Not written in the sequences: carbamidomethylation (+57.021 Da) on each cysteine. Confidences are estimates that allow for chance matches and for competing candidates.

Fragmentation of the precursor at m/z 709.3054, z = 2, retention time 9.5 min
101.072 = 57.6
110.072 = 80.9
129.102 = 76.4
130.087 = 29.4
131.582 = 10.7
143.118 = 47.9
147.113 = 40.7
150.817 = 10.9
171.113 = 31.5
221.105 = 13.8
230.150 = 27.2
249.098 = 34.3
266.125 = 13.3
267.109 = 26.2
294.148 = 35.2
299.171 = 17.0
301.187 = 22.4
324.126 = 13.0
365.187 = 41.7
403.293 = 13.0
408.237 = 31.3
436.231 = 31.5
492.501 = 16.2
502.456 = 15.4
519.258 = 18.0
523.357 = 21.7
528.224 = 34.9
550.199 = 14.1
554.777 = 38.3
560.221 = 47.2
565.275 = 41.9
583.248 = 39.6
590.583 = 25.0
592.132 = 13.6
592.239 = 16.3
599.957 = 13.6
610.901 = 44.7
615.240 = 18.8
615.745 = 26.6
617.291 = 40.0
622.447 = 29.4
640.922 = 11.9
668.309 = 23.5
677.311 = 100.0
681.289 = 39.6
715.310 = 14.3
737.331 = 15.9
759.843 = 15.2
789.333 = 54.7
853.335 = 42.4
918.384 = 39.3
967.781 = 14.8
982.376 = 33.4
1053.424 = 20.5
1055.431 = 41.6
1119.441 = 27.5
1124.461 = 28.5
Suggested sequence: GIQHEGN(deam)GGSDAM(ox)K (0.98)
Formula: C55H88N18O24S; Calculated monoisotopic mass: 1416.5940 Da; Precursor mass error: +1.6 ppm; Matched intensity: 69%; Backbone bonds with an ion: 8 of 13; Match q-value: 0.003; Neutral mass: 1416.596 Da; Stretches of unproven order: G1-I2, G6-N7, G8-D11
Peak assignments: y(1) = 147.11; y(2) = 294.15; y(3) = 365.19; y(7) = 681.29; y(9) = 853.34; y(10) = 982.38; y(11) = 1119.44; y(11)^2+ = 560.22; b(2) = 171.11; b(3) = 299.17; b(4) = 436.23; b(5) = 565.28; b(7) = 737.33; b(11) = 1053.42; b(12) = 1124.46; y(1)-18 = 129.10; y(1)-17 = 130.09; y(2)-64 = 230.15; y(3)-64 = 301.19; y(7)-64 = 617.29; y(10)-64 = 918.38; y(11)-64^2+ = 528.22; y(12)-18^2+ = 615.24; y(12)-17^2+ = 615.75; a(2) = 143.12; a(4) = 408.24; precursor-64^2+ = 677.31; int(HE-18) = 249.10; int(QH) = 266.13; int(HE) = 267.11; imm(Q) = 101.07; imm(H) = 110.07

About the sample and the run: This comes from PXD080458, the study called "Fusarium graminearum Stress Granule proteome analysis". Species: Fusarium graminearum. Conditions of this sample: extract: stress granule-enriched fraction. Cleaved with trypsin. The measurements were made on Q Exactive.